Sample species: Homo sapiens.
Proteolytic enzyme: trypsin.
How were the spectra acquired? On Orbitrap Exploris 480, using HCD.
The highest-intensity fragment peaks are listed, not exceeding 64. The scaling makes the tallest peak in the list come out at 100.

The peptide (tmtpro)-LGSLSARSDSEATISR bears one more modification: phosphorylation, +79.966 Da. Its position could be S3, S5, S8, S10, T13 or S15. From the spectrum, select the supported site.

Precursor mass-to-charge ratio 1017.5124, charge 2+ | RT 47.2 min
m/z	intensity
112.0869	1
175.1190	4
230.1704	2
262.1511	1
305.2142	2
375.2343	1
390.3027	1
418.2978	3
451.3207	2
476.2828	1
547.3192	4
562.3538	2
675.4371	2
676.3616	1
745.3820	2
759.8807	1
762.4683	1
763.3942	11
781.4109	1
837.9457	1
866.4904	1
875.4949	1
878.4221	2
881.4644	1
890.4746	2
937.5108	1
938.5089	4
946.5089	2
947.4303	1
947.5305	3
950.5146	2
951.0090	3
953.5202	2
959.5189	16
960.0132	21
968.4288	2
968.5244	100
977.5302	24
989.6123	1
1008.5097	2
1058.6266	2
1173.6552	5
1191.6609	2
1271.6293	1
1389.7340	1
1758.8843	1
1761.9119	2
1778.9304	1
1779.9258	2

The modification is assigned to S8: (tmtpro)-LGSLSARS(ph)DSEATISR. For y7 at 763.3942 and b9 at 1271.6293, S8 gives a match and placement on S10 gives none. Ion(s) b5 at 762.4683 and b7 at 989.6123: match for S8, no match for S5. S8, not S3, is consistent with b3 at 562.3538, b4 at 675.4371 and b5 at 762.4683.

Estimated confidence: 99%
Fragment annotation: 968.5244 = parent-H3PO4++, 763.3942 = y7, 1173.6552 = b9-H3PO4, 547.3192 = y5, 175.1190 = y1, 418.2978 = b1, 878.4221 = y8, 1008.5097 = parent-H2O++, 305.2142 = whole tag, 562.3538 = b3, 1058.6266 = b8-H3PO4, 675.4371 = b4, 745.3820 = y7-H2O, 1389.7340 = b11-H3PO4, 781.4109 = b13-H3PO4++, 390.3027 = a1, 762.4683 = b5, 112.0869 = Imm-R-NH3, 262.1511 = y2, 989.6123 = b7, 676.3616 = y6, 476.2828 = y4, 375.2343 = y3, 881.4644 = b15-H3PO4++, 759.8807 = y15-H3PO4++, 837.9457 = b14-H3PO4++, 1271.6293 = b9